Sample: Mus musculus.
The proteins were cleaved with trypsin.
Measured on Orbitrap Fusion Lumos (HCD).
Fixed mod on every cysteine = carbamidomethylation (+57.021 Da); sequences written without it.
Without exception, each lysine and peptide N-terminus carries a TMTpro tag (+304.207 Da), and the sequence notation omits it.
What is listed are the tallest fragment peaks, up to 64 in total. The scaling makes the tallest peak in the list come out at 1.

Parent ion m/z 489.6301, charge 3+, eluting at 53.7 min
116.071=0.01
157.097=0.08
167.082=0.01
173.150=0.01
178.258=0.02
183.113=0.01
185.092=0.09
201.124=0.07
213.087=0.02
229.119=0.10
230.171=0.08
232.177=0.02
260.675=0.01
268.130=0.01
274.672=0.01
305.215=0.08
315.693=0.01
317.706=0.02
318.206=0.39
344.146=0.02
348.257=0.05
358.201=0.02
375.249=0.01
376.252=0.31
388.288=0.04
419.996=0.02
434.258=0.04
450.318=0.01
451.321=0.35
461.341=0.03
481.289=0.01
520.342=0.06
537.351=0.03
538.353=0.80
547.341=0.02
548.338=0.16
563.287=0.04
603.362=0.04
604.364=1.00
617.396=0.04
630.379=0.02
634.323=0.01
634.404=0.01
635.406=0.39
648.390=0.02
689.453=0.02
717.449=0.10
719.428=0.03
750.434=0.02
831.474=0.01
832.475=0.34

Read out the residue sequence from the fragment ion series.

Precursor m/z 489.6301 at 3+ works out to 1465.868 Da neutral mass.

The y ladder begins at 19.018 (water plus a proton) and is read from the C-terminus:
y1 451.321: +432.303 = K(+304.21)
y2 538.353: +87.032 = S
y3 635.406: +97.053 = P
y4 750.434: +115.028 = D
What remains between the final y ion and the whole peptide (MH+)? 716.44 = unidentified residues

The b series is read from the N-terminus and starts from a proton (1.007):
b1 376.252: +375.245 = A with the terminal +304.21
b3 604.364: +228.112 = a gap that could be D + L/I, or E + V, or M + P
b4 717.449: +113.085 = L/I
b5 832.475: +115.026 = D
Going from the last b ion to the whole peptide (MH+ minus water): 616.39 = unidentified residues

So far the sequence reads A[228.112]LDPSK, with masses in place of the unread parts. I and L are not distinguished.

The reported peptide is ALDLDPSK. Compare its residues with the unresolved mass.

- LD: calculated 228.111, observed 228.112
Peptide mass: 1465.864 Da (calculated).

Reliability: high
Peak assignments:
451.321 y1
538.353 y2
635.406 y3
318.206 y3++
750.434 y4
376.252 b1
604.364 b3
717.449 b4
832.475 b5
520.342 y2-H2O
260.675 y2-H2O++
617.396 y3-H2O
348.257 a1
461.341 a2
689.453 a4
157.097 internal PS-CO
167.082 internal PS-H2O
185.092 internal PS
201.124 internal LD-CO
213.087 internal DP
229.119 internal LD
344.146 internal DLD
305.215 whole tag